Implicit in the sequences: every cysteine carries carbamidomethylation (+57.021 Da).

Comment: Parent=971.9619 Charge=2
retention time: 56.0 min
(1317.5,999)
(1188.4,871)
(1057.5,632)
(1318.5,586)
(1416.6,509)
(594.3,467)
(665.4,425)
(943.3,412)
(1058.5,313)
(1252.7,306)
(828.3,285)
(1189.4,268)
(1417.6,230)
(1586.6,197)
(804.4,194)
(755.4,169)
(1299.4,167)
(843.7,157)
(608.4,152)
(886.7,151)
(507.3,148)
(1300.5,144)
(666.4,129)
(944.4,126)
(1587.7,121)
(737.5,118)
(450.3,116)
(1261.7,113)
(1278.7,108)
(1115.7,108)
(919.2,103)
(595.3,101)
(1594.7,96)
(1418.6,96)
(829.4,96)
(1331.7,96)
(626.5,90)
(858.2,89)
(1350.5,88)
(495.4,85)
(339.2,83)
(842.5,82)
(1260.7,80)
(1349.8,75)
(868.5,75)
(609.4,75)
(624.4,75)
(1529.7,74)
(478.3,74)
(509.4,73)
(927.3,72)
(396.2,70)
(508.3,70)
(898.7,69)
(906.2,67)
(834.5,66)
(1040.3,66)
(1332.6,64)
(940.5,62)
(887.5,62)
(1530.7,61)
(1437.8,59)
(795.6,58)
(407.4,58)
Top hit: GLSVGLVEMNDYASGTSSR (very high)
Modified residues: none
Chemical formula: C80H131N23O31S
Mass error: -0.5 ppm
Share of listed intensity explained: 79%
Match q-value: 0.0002
Observed mass: 1941.909 Da
Order taken from the database: G1-S3, S17-R19
Assignments: b4-18 = 339.2, b5-18 = 396.2, y4 = 450.3, y5 = 507.3, b6-18 = 509.4, y6 = 594.3, y6 M+1 = 595.3, b7-18 = 608.4, b7-18 M+1 = 609.4, b7 = 626.5, y7 = 665.4, y7 M+1 = 666.4, b8-18 = 737.5, b8 = 755.4, y8 = 828.3, y8 M+1 = 829.4, y16-18(2+) = 834.5, y16(2+) = 843.7, b9-18 = 868.5, y9 = 943.3, y9 M+1 = 944.4, y10-17 = 1040.3, y10 = 1057.5, y10 M+1 = 1058.5, y11 = 1188.4, y11 M+1 = 1189.4, b12 = 1278.7, y12-18 = 1299.4, y12 = 1317.5, y12 M+1 = 1318.5, b13-18 = 1331.7, b13 = 1349.8, y13 = 1416.6, y13 M+1 = 1417.6, y14 = 1529.7, y14 M+1 = 1530.7, y15 = 1586.6, y15 M+1 = 1587.7, b16 = 1594.7

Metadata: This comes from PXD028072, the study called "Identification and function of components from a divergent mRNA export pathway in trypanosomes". The sample under study is from Trypanosoma cruzi Dm28c. Conditions of this sample: strain: Dm28c; genotype: wild type. Digestion was done with trypsin. The instrument used was LTQ Orbitrap XL ETD. Fragment masses are of low resolution, good to about 0.5 m/z.